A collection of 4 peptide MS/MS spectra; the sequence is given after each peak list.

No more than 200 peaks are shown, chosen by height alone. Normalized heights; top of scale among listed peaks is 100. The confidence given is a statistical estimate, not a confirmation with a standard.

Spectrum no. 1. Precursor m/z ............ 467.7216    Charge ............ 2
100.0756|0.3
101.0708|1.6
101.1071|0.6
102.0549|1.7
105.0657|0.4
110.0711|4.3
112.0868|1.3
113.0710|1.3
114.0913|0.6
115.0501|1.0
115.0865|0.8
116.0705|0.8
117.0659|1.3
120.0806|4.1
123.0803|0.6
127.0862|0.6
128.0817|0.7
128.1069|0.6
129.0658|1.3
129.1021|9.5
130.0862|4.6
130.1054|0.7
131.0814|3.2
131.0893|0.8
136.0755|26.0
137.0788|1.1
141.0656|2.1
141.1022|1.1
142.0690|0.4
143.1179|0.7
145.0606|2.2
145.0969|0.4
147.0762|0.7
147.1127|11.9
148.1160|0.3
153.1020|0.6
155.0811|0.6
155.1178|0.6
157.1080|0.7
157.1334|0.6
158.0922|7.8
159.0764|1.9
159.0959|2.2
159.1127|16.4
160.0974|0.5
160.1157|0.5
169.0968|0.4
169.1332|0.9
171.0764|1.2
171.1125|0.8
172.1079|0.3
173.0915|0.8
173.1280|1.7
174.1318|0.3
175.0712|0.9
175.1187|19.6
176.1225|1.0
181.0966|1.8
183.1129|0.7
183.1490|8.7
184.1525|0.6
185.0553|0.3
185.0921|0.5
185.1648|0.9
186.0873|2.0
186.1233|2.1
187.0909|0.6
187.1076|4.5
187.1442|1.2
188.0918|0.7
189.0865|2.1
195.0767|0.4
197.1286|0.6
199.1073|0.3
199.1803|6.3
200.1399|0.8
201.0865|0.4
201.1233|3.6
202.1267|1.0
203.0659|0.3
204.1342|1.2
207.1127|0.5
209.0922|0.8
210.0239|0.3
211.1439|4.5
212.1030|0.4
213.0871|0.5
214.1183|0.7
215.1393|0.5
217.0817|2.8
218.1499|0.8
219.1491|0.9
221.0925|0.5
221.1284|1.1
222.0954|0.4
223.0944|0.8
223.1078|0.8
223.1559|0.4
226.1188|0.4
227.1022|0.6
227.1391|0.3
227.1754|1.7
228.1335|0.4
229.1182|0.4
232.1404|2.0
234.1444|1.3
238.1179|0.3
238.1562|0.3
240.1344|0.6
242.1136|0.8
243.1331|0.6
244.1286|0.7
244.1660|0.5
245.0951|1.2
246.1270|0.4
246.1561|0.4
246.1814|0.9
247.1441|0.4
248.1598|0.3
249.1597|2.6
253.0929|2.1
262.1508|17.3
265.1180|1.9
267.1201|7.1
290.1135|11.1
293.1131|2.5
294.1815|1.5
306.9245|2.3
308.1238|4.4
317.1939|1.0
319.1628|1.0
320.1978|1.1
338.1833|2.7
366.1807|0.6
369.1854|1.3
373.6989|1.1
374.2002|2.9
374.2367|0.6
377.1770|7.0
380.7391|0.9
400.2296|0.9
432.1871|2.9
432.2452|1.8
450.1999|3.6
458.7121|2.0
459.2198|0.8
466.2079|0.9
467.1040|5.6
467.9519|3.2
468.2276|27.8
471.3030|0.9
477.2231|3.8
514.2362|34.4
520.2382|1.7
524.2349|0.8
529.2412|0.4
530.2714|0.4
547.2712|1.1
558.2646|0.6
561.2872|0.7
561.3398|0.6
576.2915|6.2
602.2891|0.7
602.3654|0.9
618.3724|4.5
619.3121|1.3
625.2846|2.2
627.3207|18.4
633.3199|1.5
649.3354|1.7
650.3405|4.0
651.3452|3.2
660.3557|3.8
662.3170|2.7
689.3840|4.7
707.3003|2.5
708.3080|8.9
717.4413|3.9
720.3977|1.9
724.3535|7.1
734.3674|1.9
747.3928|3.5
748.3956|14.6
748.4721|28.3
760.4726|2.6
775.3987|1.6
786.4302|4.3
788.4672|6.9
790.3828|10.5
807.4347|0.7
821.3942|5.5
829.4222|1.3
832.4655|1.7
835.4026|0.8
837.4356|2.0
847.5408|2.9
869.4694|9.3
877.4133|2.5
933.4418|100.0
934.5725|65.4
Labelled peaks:
  175.1187 y1 +R
  262.1508 y2 +S
  377.1770 y3 +D
  514.2362 y4 +H
  627.3207 y5 +I
  790.3828 y6 +Y
  877.4133 y7 +S
  145.0606 b2 +GS
  308.1238 b3 +Y
  558.2646 b5 +IH
  157.1080 y1-H2O
  158.0922 y1-NH3
  290.1135 b3-H2O
  117.0659 a2
  530.2714 a5
  458.7121 precursor-H2O(2+)
  529.2412 internal YIHD
  110.0711 immonium H
  112.0868 immonium R-NH3
  136.0755 immonium Y
  137.0788 immonium Y 13C
  159.0959 y1-NH3 13C
  160.0974 y1-NH3 13C2
  176.1225 y1 13C
Candidates, best first:
#1 GSYIHDSR	99%

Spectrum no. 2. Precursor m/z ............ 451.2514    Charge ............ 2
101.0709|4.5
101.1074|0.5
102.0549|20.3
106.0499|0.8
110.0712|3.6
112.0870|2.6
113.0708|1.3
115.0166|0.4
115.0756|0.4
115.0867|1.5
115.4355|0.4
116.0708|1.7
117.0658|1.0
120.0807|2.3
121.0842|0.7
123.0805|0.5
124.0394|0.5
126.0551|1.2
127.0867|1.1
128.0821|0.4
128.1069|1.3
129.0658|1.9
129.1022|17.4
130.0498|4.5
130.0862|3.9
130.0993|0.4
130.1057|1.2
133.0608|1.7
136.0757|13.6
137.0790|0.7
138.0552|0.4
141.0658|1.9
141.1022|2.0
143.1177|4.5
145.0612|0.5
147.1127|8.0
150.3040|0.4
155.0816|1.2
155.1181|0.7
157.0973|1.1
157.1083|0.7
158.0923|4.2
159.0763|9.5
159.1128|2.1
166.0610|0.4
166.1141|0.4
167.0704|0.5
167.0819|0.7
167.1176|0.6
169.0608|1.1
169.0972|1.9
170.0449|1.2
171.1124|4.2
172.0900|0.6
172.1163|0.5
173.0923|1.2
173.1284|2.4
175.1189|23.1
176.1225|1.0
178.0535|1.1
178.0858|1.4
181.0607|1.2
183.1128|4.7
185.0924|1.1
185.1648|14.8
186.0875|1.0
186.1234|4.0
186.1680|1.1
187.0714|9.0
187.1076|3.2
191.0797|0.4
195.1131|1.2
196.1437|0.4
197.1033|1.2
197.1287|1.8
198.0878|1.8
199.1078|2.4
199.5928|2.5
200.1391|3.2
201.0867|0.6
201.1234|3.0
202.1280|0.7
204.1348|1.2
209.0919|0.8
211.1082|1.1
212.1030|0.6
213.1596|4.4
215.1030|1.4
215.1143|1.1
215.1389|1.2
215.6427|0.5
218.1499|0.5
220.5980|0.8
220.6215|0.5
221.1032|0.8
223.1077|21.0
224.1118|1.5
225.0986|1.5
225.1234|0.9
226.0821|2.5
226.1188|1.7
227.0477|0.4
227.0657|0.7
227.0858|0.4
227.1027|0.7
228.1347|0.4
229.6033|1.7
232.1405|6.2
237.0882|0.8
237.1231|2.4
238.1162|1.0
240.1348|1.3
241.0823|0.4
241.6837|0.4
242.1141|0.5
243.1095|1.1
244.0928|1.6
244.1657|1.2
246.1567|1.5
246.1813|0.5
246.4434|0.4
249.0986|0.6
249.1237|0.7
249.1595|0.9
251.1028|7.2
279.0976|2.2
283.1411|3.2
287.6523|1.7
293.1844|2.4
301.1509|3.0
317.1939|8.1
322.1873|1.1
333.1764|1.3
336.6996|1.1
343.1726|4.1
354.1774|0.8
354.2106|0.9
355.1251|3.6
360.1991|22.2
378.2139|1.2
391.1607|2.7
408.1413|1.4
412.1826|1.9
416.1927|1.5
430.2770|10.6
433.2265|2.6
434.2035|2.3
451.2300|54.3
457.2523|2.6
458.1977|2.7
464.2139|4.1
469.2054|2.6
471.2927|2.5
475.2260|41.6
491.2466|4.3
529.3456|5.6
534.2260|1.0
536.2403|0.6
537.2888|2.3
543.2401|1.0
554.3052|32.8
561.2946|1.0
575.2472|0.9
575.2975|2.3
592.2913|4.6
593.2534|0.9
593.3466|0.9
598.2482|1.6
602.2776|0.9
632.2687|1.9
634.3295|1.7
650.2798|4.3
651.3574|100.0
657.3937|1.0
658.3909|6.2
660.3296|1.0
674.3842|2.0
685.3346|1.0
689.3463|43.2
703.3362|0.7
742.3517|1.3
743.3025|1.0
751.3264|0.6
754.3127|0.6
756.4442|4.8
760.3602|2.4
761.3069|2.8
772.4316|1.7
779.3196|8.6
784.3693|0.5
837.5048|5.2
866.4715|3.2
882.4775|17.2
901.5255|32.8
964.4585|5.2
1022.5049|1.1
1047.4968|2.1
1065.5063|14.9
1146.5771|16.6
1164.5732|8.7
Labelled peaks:
  175.1189 y1 +R
  246.1567 y2 +A
  317.1939 y3 +A
  430.2770 y4 +I
  529.3456 y5 +V
  658.3909 y6 +E
  772.4316 y7 +N
  243.1095 b2 +QN
  157.1083 y1-H2O
  158.0923 y1-NH3
  225.0986 b2-H2O
  226.0821 b2-NH3
  355.1251 b3-NH3
  101.0709 a1
  215.1143 a2
  102.0549 immonium E
  112.0870 immonium R-NH3
  176.1225 y1 13C
Candidates, best first:
#1 QNEVIAAR with an M+1 precursor	90%

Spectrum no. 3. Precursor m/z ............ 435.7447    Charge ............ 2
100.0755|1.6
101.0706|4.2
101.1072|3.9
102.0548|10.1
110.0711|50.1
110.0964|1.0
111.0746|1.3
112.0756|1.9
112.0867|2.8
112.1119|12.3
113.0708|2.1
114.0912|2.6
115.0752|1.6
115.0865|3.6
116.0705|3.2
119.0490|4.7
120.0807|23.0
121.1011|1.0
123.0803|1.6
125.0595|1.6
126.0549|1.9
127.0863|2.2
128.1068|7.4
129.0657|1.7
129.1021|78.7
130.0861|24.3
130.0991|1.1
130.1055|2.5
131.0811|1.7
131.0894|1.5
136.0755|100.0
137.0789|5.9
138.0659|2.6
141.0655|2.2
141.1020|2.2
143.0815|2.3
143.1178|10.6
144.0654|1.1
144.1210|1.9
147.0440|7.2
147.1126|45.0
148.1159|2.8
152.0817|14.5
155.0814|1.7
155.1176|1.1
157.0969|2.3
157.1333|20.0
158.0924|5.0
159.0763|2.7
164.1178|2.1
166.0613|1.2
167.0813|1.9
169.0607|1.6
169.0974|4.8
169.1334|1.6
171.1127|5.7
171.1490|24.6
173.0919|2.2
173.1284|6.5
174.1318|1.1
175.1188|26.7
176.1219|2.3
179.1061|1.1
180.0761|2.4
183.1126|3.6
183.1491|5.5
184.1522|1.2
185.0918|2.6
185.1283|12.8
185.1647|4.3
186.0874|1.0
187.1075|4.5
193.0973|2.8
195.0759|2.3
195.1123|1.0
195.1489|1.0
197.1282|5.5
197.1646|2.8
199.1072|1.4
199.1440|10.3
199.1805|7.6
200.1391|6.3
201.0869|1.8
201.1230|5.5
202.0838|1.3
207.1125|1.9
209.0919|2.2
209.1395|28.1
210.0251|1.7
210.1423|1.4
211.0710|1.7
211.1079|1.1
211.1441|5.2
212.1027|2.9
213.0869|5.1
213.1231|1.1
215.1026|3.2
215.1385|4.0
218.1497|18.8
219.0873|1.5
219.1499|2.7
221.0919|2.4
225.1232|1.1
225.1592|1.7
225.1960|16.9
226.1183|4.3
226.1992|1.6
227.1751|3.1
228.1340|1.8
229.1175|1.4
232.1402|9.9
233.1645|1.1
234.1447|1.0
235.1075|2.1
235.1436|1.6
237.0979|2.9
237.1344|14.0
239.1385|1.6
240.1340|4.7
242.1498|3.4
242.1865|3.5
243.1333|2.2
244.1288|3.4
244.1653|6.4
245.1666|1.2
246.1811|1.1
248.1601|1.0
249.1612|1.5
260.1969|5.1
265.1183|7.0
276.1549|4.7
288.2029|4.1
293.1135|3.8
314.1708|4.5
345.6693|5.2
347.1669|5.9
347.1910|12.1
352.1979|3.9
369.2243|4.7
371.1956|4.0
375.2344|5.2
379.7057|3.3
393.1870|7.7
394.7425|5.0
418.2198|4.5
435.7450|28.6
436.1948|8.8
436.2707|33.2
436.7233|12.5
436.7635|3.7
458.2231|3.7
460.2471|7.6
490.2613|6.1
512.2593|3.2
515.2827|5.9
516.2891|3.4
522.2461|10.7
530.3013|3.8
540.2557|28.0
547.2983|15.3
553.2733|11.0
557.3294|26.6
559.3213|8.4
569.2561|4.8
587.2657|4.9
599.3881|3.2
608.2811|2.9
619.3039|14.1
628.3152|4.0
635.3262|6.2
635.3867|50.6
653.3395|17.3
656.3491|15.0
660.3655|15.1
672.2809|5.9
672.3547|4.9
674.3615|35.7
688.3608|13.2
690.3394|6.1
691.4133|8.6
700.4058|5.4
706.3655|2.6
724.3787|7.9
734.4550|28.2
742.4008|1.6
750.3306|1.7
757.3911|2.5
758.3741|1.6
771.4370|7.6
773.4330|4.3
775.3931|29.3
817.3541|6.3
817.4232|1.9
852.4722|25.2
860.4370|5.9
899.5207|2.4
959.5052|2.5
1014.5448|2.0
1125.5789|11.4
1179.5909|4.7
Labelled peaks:
  147.1126 y1 +K
  218.1497 y2 +A
  691.4133 y7
  180.0761 b1 +[+42.0106]-H
  237.0979 b2 +G
  393.1870 b4 +GV
  540.2557 b5 +F
  653.3395 b6 +I
  724.3787 b7 +A
  129.1021 y1-H2O
  130.0861 y1-NH3
  200.1391 y2-H2O
  201.1230 y2-NH3
  219.0873 b2-H2O
  522.2461 b5-H2O
  635.3262 b6-H2O
  706.3655 b7-H2O
  152.0817 a1
  512.2593 a5
  435.7450 precursor(2+)
  101.1072 immonium K
  110.0711 immonium H
  120.0807 immonium F
  111.0746 immonium H 13C
  130.1055 y1-H2O 13C
  148.1159 y1 13C
Candidates, best first:
#1 [+42.0106]-HGGVFIAK	85%
#2 anything else	15%

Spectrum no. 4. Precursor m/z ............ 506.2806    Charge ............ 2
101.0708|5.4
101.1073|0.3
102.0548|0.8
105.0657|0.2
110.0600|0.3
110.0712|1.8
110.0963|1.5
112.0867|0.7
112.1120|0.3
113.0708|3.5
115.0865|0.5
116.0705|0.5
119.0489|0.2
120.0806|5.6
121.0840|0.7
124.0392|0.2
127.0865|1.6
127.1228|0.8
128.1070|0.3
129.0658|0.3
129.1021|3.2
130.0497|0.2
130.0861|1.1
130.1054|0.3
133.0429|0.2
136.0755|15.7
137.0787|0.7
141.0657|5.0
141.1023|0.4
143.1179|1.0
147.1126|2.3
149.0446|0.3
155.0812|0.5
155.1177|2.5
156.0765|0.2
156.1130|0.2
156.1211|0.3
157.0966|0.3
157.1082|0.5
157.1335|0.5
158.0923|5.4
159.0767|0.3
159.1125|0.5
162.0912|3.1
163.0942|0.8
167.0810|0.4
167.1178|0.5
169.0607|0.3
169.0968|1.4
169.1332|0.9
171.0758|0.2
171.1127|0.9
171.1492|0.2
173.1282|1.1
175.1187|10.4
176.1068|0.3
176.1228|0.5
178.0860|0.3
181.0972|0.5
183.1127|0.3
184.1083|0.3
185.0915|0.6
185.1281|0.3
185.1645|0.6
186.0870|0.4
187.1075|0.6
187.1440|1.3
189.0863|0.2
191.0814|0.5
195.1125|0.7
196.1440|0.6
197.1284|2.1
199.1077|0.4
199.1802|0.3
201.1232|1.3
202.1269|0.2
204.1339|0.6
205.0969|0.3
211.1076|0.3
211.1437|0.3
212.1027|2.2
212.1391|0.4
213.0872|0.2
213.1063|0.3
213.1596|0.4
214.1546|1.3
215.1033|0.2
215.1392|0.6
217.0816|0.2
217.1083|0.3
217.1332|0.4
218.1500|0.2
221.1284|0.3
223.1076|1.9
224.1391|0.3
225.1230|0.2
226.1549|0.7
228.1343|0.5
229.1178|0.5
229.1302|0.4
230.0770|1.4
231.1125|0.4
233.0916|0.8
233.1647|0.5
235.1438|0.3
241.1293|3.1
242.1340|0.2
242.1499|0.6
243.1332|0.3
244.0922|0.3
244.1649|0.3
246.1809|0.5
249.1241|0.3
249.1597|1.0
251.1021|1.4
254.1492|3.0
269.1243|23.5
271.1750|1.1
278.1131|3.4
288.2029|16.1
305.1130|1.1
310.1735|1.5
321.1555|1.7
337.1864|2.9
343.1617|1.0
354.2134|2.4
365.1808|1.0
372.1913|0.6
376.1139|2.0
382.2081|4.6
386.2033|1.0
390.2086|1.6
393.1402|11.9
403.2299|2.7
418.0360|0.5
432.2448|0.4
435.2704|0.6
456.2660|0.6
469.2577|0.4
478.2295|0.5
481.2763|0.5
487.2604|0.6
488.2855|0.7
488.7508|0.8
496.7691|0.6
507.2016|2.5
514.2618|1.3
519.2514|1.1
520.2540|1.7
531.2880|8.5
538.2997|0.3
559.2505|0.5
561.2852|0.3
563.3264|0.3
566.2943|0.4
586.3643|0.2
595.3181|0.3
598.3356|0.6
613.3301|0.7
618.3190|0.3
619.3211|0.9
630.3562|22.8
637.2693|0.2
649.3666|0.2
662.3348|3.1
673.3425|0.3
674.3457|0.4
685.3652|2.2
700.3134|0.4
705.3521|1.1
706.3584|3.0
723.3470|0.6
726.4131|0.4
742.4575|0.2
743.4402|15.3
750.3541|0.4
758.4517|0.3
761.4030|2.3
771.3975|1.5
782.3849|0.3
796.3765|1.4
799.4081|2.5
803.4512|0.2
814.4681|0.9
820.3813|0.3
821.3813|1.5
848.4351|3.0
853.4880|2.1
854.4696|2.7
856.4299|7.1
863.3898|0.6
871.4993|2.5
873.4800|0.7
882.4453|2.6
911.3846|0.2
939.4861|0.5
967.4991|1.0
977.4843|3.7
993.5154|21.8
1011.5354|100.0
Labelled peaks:
  175.1187 y1 +R
  288.2029 y2 +I
  403.2299 y3 +D
  531.2880 y4 +Q
  630.3562 y5 +V
  743.4402 y6 +I
  871.4993 y7 +Q
  141.0657 b2 +[+26.0157]-GG
  269.1243 b3 +Q
  382.2081 b4 +I
  481.2763 b5 +V
  157.1082 y1-H2O
  158.0923 y1-NH3
  271.1750 y2-NH3
  386.2033 y3-NH3
  514.2618 y4-NH3
  613.3301 y5-NH3
  726.4131 y6-NH3
  853.4880 y7-H2O
  854.4696 y7-NH3
  365.1808 b4-NH3
  113.0708 a2
  241.1293 a3
  354.2134 a4
  343.1617 internal VQD
  101.0708 immonium Q
  112.0867 immonium R-NH3
  176.1228 y1 13C
  242.1340 a3 13C
Candidates, best first:
#1 [+26.0157]-GGQIVQDIR	85%
#2 anything else	15%

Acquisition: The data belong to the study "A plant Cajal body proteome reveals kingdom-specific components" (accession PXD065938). Source organism: Nicotiana benthamiana. The protease used was trypsin. Peaks come from MaxQuant's processed lists, in which most multiply charged fragments are given as 1+.